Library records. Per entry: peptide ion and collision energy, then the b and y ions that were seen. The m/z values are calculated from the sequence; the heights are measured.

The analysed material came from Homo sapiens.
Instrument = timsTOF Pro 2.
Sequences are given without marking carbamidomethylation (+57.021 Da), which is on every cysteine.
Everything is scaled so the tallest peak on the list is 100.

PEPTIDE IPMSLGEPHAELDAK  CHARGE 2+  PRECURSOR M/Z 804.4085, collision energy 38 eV
333.177 18 y(3)
429.217 60 b(4)
446.261 18 y(4)
575.304 56 y(5)
599.322 31 b(6)
646.341 8 y(6)
728.365 19 b(7)
880.452 100 y(8)
962.476 30 b(9)
1009.495 15 y(9)
1033.514 27 b(10)
1066.516 6 y(10)
1162.556 46 b(11)
1179.600 38 y(11)
1266.632 14 y(12)
1397.673 20 y(13)
1494.726 15 y(14)

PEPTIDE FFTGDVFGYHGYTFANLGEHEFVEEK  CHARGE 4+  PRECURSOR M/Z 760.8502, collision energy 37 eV
295.144 28 b(2)
396.192 100 b(3)
405.198 21 y(3)
504.266 17 y(4)
523.743 77 y(8)^2
552.254 50 y(9)^2
608.796 62 y(10)^2
651.335 52 y(5)
665.817 82 y(11)^2
667.309 42 b(6)
701.336 64 y(12)^2
780.377 70 y(6)
825.394 68 y(14)^2
912.904 30 b(16)^2
917.436 30 y(7)
935.436 46 y(16)^2
1003.966 53 y(17)^2
1034.462 68 b(9)
1046.479 42 y(8)
1085.497 57 y(18)^2
1103.500 35 y(9)
1114.008 60 y(19)^2
1171.521 70 b(10)
1187.542 85 y(20)^2
1195.529 45 b(21)^2
1216.584 22 y(10)
1330.627 9 y(11)
1401.664 27 y(12)
1548.733 45 y(13)

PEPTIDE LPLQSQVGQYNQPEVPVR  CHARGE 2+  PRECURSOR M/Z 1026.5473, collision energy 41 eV
371.240 54 y(3)
452.287 42 b(4)
470.309 78 y(4)
696.404 54 y(6)
1101.569 22 y(9)
1286.649 100 y(11)
1356.691 53 b(12)

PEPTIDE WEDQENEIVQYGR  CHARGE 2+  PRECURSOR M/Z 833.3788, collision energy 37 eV
232.140 54 y(2)
395.204 79 y(3)
431.156 26 b(3)
523.262 46 y(4)
559.215 100 b(4)
622.331 61 y(5)
688.257 53 b(5)
735.415 39 y(6)
802.300 20 b(6)
864.457 20 y(7)
931.343 32 b(7)
978.500 75 y(8)
1107.543 35 y(9)
1143.495 10 b(9)
1235.601 54 y(10)
1350.628 60 y(11)

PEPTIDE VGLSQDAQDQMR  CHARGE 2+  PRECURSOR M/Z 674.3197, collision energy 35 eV
306.159 38 y(2)
434.218 51 y(3)
549.245 51 y(4)
600.299 23 b(6)
677.304 74 y(5)
748.341 67 y(6)
799.394 81 b(8)
863.368 100 y(7)
991.426 52 y(8)
1078.458 66 y(9)
1191.542 16 y(10)
1248.564 13 y(11)

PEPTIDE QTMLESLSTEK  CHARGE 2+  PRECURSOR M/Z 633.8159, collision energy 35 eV
230.114 87 b(2)
361.154 100 b(3)
464.235 94 y(4)
577.319 57 y(5)
664.351 81 y(6)
793.394 69 y(7)
906.478 63 y(8)
1037.518 96 y(9)
1120.519 50 b(10)
1138.566 65 y(10)